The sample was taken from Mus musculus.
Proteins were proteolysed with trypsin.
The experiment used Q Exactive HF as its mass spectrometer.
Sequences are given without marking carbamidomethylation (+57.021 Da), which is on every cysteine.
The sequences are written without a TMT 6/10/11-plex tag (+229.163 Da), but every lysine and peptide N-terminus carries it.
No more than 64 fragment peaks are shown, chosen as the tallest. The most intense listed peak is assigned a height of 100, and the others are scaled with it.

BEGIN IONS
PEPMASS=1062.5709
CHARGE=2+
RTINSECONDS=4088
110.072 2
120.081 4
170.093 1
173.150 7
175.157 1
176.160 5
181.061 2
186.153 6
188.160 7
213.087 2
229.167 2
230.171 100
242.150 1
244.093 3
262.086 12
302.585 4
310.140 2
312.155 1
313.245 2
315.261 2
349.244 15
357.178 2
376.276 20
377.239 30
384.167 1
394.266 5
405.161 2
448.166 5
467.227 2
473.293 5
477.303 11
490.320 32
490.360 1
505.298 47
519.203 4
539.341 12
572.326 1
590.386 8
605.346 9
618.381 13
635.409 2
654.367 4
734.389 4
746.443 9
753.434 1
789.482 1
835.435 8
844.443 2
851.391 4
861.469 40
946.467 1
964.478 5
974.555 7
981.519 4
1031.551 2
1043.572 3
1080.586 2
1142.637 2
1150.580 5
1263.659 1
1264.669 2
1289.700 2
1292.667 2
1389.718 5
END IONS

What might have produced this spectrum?
FQIQDISVETEDNK (99%)

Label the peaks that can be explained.
230.171 is tag ion, 505.298 is b2, 861.469 is b5, 490.320 is y2, 377.239 is b1, 376.276 is y1, 349.244 is a1, 618.381 is b3, 477.303 is a2, 746.443 is b4, 605.346 is y3, 590.386 is a3, 835.435 is y5, 974.555 is b6, 1150.580 is y8, 473.293 is y2-NH3, 964.478 is y6, 120.081 is Imm-F, 734.389 is y4, 244.093 is int QD, 1043.572 is b7-H2O, 844.443 is b5-NH3, 357.178 is int IQD, 1289.700 is b9, 1264.669 is y9 iso1, 1142.637 is b8-H2O, 242.150 is int QI, 1263.659 is y9, 946.467 is y6-H2O